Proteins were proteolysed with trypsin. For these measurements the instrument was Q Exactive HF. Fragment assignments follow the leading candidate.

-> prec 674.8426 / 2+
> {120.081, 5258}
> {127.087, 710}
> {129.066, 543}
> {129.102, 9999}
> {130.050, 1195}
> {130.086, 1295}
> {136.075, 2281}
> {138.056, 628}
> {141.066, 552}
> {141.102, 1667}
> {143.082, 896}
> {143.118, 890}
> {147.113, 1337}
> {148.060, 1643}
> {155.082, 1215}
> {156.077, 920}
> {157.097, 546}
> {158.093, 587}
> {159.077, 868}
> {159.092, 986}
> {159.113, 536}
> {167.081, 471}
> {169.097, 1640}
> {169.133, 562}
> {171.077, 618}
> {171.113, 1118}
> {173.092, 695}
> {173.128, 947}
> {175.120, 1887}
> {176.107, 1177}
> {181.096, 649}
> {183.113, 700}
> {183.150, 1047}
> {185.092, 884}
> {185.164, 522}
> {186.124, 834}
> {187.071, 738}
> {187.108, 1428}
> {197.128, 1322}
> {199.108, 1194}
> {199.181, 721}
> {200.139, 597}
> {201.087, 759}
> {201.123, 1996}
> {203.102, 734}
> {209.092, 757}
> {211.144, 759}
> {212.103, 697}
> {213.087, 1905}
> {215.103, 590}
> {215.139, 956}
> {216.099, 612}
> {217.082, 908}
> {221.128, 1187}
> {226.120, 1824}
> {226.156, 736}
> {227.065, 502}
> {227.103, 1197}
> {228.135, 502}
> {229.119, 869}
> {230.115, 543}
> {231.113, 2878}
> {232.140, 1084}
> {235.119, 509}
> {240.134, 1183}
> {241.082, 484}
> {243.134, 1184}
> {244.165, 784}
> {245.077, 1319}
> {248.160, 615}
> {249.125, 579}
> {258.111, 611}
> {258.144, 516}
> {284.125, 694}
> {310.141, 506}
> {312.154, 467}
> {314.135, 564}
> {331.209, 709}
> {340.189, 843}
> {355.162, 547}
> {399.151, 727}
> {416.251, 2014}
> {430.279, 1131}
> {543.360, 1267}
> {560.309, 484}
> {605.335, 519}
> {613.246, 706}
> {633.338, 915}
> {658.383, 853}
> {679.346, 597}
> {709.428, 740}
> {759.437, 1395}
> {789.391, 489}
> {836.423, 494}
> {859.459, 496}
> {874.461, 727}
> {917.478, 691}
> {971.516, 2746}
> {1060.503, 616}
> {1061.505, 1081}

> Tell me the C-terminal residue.
R, arginine.

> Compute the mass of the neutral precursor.
Using (m/z − 1.00728) × 2, the mass is 1347.671 Da.

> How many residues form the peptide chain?
Length: 12 residues.

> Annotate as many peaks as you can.
mz,ion
175.120,y1
232.140,y2
331.209,y3
430.279,y4
543.360,y5
658.383,y6
759.437,y7
874.461,y8
971.516,y9
249.125,b2
158.093,y1-NH3
231.113,b2-H2O
221.128,a2
314.135,int. PDT
120.081,imm. F

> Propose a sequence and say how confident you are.
FTEPDTDIVVGR
Confidence in the match: 99%
Also possible: none in contention